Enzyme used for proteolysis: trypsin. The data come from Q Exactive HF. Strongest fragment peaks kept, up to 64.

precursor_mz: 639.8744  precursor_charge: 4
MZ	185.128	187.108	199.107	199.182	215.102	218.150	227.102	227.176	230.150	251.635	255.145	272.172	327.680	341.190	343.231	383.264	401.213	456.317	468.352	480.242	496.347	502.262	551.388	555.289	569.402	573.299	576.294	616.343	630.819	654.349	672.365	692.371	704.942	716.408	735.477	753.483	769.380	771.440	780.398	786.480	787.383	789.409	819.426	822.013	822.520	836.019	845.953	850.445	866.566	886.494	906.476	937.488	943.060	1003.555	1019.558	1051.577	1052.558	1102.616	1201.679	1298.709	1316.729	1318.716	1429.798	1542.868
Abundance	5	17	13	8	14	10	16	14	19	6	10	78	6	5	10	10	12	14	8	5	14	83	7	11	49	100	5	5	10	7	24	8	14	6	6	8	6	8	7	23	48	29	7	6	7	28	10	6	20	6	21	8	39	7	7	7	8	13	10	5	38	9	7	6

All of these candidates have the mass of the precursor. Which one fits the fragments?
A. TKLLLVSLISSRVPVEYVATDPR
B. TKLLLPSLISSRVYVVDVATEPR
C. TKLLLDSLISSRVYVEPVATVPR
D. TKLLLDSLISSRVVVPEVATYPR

Answer B: TKLLLPSLISSRVYVVDVATEPR. b and y ions that find a matching peak: 5 for A, 19 for B, 5 for C and 5 for D.

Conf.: 0.99
Fragment assignments: 187.108: int VD-CO; 199.107: int EP-CO; 199.182: int LL-CO; 215.102: int VD; 227.102: int EP; 227.176: int LL; 230.150: b2+; 251.635: y4++; 255.145: y2-NH3+; 272.172: y2+; 327.680: y6-H2O++; 343.231: b3+; 401.213: y3+; 456.317: b4+; 468.352: int KLLL; 502.262: y4+; 551.388: b5-H2O+; 555.289: y5-H2O+; 569.402: b5+; 573.299: y5+; 654.349: y6-H2O+; 672.365: y6+; 704.942: b13++; 735.477: b7-H2O+; 753.483: b7+; 769.380: y7-H2O+; 780.398: y14-H2O++; 786.480: b14++; 787.383: y7+; 789.409: y14++; 836.019: b15++; 845.953: y15++; 866.566: b8+; 937.488: y17-NH3++; 943.060: b17++